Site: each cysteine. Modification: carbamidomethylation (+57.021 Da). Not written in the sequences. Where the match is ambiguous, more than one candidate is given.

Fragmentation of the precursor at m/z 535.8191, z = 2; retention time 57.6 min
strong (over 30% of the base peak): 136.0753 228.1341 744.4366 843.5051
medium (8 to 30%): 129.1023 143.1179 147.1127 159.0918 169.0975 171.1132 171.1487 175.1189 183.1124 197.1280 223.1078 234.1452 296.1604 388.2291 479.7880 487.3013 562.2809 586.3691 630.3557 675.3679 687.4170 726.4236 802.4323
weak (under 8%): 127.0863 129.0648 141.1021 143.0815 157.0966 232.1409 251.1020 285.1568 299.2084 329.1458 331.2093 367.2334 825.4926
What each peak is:
  175.1189 y1
  232.1409 y2
  331.2093 y3
  388.2291 y4
  487.3013 y5
  586.3691 y6
  687.4170 y7
  744.4366 y8
  843.5051 y9
  129.0648 b2
  228.1341 b3
  726.4236 y8-H2O
  825.4926 y9-H2O
  129.1023 GV-CO internal
  157.0966 GV internal
Plausible peptides:
- AGVVGTVVGVGR [0.99]
Mods: none
Elemental formula: C46H83N15O14
Error: -0.7 ppm
Share of listed intensity explained: 52%
Bonds covered: 10 of 11
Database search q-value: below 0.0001
Protein: prephenate dehydrogenase (tyrA, Q1LQH2)
Residues the ladder does not order: A1-G2

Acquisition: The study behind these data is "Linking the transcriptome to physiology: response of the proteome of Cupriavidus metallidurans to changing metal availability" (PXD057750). The biological material was derived from Cupriavidus metallidurans CH34. Protease for the digest: trypsin. How were the spectra acquired? On Orbitrap Exploris 480, using HCD.